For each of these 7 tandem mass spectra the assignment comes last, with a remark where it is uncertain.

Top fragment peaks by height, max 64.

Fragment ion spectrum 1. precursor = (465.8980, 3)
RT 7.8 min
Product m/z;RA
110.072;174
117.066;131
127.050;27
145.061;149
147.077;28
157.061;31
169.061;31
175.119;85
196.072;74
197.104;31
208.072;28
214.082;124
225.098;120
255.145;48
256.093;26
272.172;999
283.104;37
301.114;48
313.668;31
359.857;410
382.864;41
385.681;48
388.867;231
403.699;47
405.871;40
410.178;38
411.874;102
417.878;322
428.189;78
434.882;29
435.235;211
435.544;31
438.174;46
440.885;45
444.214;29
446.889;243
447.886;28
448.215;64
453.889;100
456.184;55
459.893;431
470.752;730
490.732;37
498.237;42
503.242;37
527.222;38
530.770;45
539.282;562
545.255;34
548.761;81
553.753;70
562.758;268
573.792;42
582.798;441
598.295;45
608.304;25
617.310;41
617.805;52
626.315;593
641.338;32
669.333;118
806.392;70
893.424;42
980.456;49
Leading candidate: GSSSHASRPQEPR [99%]
Chemical formula: C55H90N22O21; Monoisotopic mass: 1394.6651 Da; Backbone bonds with an ion: 10 of 12; Order taken from the database: S7-R8, P9-Q10
Fragment ions:
| m/z | ion |
|---|---|
| 110.07 | imm(H) |
| 117.07 | a2 |
| 127.05 | b2-H2O |
| 145.06 | b2 |
| 175.12 | y1 |
| 197.10 | int. SH-CO |
| 214.08 | b3-H2O |
| 225.10 | int. SH |
| 255.15 | y2-NH3 |
| 272.17 | y2 |
| 301.11 | b4-H2O |
| 313.67 | y5^2+ |
| 385.68 | b8^2+ |
| 388.87 | y10^3+ |
| 417.88 | y11^3+ |
| 428.19 | a5 |
| 435.24 | y7^2+ |
| 438.17 | b5-H2O |
| 446.89 | y12^3+ |
| 456.18 | b5 |
| 459.89 | p-H2O^3+ |
| 470.75 | y8^2+ |
| 498.24 | b10^2+ |
| 527.22 | b6 |
| 530.77 | y9-NH3^2+ |
| 539.28 | y9^2+ |
| 553.75 | b11-H2O^2+ |
| 562.76 | b11^2+ |
| 573.79 | y10-H2O^2+ |
| 582.80 | y10^2+ |
| 617.31 | y11-H2O^2+ |
| 617.81 | y11-NH3^2+ |

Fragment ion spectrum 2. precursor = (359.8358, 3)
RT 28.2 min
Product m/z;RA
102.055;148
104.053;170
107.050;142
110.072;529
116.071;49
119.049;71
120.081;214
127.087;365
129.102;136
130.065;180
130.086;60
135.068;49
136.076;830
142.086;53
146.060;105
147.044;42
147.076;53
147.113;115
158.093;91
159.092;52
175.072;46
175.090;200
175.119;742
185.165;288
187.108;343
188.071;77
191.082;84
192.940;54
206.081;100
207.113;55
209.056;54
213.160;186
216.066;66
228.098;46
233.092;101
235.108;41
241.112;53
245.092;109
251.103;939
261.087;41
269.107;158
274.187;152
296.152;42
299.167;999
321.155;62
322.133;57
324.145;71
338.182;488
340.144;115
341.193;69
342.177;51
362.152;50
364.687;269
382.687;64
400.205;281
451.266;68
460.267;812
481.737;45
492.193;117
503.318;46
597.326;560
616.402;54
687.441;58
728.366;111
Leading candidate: DYAMHWVR [99%]
Chemical formula: C49H68N14O12S; Monoisotopic mass: 1076.4862 Da; Backbone bonds with an ion: 7 of 7; Order taken from the database: none
Fragment ions:
| m/z | ion |
|---|---|
| 104.05 | imm(M) |
| 110.07 | imm(H) |
| 136.08 | imm(Y) |
| 158.09 | y1-NH3 |
| 159.09 | imm(W) |
| 175.12 | y1 |
| 207.11 | int. YA-CO |
| 235.11 | int. YA |
| 241.11 | int. MH-CO |
| 251.10 | a2 |
| 261.09 | b2-H2O |
| 269.11 | int. MH |
| 274.19 | y2 |
| 296.15 | int. HW-CO |
| 299.17 | y4^2+ |
| 324.15 | int. HW |
| 340.14 | int. AMH |
| 364.69 | y5^2+ |
| 400.21 | y6^2+ |
| 460.27 | y3 |
| 481.74 | y7^2+ |
| 597.33 | y4 |
| 728.37 | y5 |

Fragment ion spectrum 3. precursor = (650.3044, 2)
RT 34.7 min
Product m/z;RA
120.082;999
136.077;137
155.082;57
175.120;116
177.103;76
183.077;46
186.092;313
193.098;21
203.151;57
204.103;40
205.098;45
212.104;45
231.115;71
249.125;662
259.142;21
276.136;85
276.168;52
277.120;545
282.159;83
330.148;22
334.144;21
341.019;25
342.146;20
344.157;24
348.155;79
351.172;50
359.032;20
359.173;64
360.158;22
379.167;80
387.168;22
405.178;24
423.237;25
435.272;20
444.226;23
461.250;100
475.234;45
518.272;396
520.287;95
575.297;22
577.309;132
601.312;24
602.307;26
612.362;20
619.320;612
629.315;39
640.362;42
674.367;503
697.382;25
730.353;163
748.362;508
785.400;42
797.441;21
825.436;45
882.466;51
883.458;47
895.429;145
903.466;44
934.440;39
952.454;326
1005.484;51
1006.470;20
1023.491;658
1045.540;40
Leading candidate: FEAGFETGGQTR [99%]
Chemical formula: C56H82N16O20; Monoisotopic mass: 1298.5891 Da; Backbone bonds with an ion: 9 of 11; Order taken from the database: F1-E2, G9-Q10
Fragment ions:
| m/z | ion |
|---|---|
| 120.08 | imm(F) |
| 175.12 | y1 |
| 177.10 | int. GF-CO |
| 205.10 | int. GF |
| 249.13 | a2 |
| 259.14 | y2-NH3 |
| 276.14 | int. AGF |
| 276.17 | y2 |
| 277.12 | b2 |
| 330.15 | b3-H2O |
| 334.14 | int. GFE |
| 344.16 | int. TGGQ |
| 348.16 | b3 |
| 387.17 | b4-H2O |
| 405.18 | b4 |
| 444.23 | y4-NH3 |
| 461.25 | y4 |
| 518.27 | y5 |
| 601.31 | y6-H2O |
| 619.32 | y6 |
| 730.35 | y7-H2O |
| 748.36 | y7 |
| 895.43 | y8 |
| 934.44 | y9-H2O |
| 952.45 | y9 |
| 1005.48 | y10-H2O |
| 1006.47 | y10-NH3 |
| 1023.49 | y10 |

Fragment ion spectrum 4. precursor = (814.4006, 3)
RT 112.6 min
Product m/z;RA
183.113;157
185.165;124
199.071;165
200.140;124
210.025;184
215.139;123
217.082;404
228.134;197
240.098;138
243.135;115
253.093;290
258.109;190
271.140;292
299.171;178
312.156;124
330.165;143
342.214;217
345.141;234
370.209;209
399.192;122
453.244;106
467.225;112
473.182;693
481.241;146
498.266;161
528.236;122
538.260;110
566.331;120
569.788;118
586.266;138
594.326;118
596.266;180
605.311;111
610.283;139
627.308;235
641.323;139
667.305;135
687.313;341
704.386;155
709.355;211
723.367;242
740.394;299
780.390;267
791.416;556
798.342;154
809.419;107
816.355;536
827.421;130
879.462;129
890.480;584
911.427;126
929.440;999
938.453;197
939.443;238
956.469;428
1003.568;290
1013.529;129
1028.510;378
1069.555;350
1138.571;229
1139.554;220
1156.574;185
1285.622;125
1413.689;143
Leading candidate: VGNVQELSELSEQVLETLHDAM [99%]
Chemical formula: C103H169N27O39S; Monoisotopic mass: 2440.1792 Da; Backbone bonds with an ion: 16 of 21; Order taken from the database: V1-N3, H19-M22
Fragment ions:
| m/z | ion |
|---|---|
| 199.07 | int. SE-H2O |
| 200.14 | int. VQ-CO |
| 215.14 | int. TL |
| 217.08 | int. SE |
| 228.13 | int. VQ |
| 240.10 | int. QE-H2O |
| 243.14 | int. EL |
| 253.09 | int. HD |
| 258.11 | int. QE |
| 271.14 | b3 |
| 312.16 | int. ELS-H2O |
| 330.17 | int. ELS |
| 342.21 | a4 |
| 345.14 | int. SEQ |
| 370.21 | b4 |
| 467.23 | int. TLHD |
| 473.18 | y4 |
| 481.24 | b5-NH3 |
| 498.27 | b5 |
| 586.27 | y5 |
| 610.28 | b6-NH3 |
| 627.31 | b6 |
| 687.31 | y6 |
| 723.37 | b7-NH3 |
| 740.39 | b7 |
| 798.34 | y7-H2O |
| 809.42 | b8-H2O |
| 816.36 | y7 |
| 827.42 | b8 |
| 911.43 | y8-H2O |
| 929.44 | y8 |
| 938.45 | b9-H2O |
| 939.44 | b9-NH3 |
| 956.47 | b9 |
| 1028.51 | y9 |
| 1069.56 | b10 |
| 1138.57 | b11-H2O |
| 1139.55 | b11-NH3 |
| 1156.57 | b11 |
| 1285.62 | b12 |
| 1413.69 | b13 |

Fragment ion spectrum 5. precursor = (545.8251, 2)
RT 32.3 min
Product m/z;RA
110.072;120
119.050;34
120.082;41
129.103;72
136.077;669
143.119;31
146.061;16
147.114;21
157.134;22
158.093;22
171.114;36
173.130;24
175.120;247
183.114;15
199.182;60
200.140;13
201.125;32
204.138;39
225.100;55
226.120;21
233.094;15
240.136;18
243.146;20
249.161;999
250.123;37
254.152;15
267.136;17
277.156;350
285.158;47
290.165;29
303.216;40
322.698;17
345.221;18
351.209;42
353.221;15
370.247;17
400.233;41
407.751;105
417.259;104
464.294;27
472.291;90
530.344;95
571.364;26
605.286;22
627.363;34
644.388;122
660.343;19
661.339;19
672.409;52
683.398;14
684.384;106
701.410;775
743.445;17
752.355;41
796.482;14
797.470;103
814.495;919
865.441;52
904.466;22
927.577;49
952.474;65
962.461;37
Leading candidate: YLLGNINKR [99%]
Chemical formula: C49H83N15O13; Monoisotopic mass: 1089.6295 Da; Backbone bonds with an ion: 8 of 8; Order taken from the database: none
Fragment ions:
| m/z | ion |
|---|---|
| 136.08 | imm(Y) |
| 143.12 | int. LG-CO |
| 158.09 | y1-NH3 |
| 171.11 | int. LG |
| 175.12 | y1 |
| 243.15 | int. NK |
| 249.16 | a2 |
| 277.16 | b2 |
| 285.16 | int. LGN |
| 303.22 | y2 |
| 322.70 | y5^2+ |
| 351.21 | y6^2+ |
| 400.23 | y3-NH3 |
| 407.75 | y7^2+ |
| 417.26 | y3 |
| 464.29 | y8^2+ |
| 530.34 | y4 |
| 627.36 | y5-NH3 |
| 644.39 | y5 |
| 684.38 | y6-NH3 |
| 701.41 | y6 |
| 797.47 | y7-NH3 |
| 814.50 | y7 |
| 927.58 | y8 |

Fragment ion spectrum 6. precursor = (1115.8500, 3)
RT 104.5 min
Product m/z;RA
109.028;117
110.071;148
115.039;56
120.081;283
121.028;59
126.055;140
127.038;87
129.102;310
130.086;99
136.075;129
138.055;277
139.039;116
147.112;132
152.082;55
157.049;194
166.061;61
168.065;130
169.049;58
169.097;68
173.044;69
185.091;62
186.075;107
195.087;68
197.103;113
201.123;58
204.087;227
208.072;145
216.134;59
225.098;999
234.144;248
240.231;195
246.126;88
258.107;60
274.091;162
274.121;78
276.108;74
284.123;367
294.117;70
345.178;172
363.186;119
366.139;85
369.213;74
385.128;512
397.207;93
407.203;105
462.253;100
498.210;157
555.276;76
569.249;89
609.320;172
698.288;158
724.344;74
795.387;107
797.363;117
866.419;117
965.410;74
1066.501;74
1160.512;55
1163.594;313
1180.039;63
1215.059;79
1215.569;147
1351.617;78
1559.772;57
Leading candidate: LEKSHC(+57.02)IAEVEN(+0.98)DEMPADLPSLAADFVESK [80%] / LEKSHC(+57.02)IAEVENDEMPADLPSLAADFVESK as its M+1 isotope [10%]
Fragment ions, assuming the first:
| m/z | ion |
|---|---|
| 110.07 | imm(H) |
| 120.08 | imm(F) |
| 129.10 | y1-H2O |
| 130.09 | y1-NH3 |
| 147.11 | y1 |
| 216.13 | y2-H2O |
| 234.14 | y2 |
| 258.11 | int. AAD |
| 284.12 | int. PAD |
| 345.18 | y3-H2O |
| 363.19 | y3 |
| 369.21 | int. PSLA |
| 385.13 | int. SHC(+57.02) |
| 397.21 | int. PADL |
| 462.25 | y4 |
| 498.21 | int. SHC(+57.02)I |
| 555.28 | int. PSLAAD |
| 609.32 | y5 |
| 724.34 | y6 |
| 795.39 | y7 |
| 866.42 | y8 |
| 1163.59 | y11 |
| 1559.77 | y15 |

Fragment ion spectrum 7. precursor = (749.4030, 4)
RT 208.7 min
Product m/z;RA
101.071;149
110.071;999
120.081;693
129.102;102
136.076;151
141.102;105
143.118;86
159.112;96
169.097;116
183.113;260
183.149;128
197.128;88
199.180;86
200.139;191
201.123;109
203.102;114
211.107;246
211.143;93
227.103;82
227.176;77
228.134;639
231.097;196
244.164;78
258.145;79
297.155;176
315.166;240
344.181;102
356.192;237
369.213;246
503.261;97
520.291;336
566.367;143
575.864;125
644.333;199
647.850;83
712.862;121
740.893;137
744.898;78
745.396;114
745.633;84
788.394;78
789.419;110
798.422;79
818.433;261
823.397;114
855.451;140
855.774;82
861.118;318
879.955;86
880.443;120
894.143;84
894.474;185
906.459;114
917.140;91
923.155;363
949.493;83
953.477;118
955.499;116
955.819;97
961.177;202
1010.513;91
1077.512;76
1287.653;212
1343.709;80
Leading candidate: LNSVQSSERPLFLVHPIEGSTTVFHSL [90%]
Chemical formula: C135H212N36O41; Monoisotopic mass: 2993.5611 Da; Backbone bonds with an ion: 12 of 26; Order taken from the database: S7-V14, P16-I17, E18-T22, H25-L27
Fragment ions:
| m/z | ion |
|---|---|
| 101.07 | imm(Q) |
| 110.07 | imm(H) |
| 120.08 | imm(F) |
| 183.15 | int. PL-CO |
| 200.14 | a2 |
| 201.12 | y2-H2O |
| 203.10 | int. TT |
| 211.11 | b2-NH3 |
| 211.14 | int. PL |
| 228.13 | b2 |
| 297.16 | b3-H2O |
| 315.17 | b3 |
| 356.19 | y3 |
| 503.26 | y4 |
| 644.33 | y12^2+ |
| 712.86 | y13^2+ |
| 744.90 | p-H2O^4+ |
| 789.42 | y21^3+ |
| 798.42 | b22^3+ |
| 818.43 | y22^3+ |
| 861.12 | y23^3+ |
| 894.14 | y24^3+ |
| 894.47 | b16-NH3^2+ |
| 923.16 | y25^3+ |
| 961.18 | y26^3+ |
| 1077.51 | y10 |
| 1287.65 | y12 |

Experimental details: Source species: Homo sapiens. Method used for fragmentation: HCD.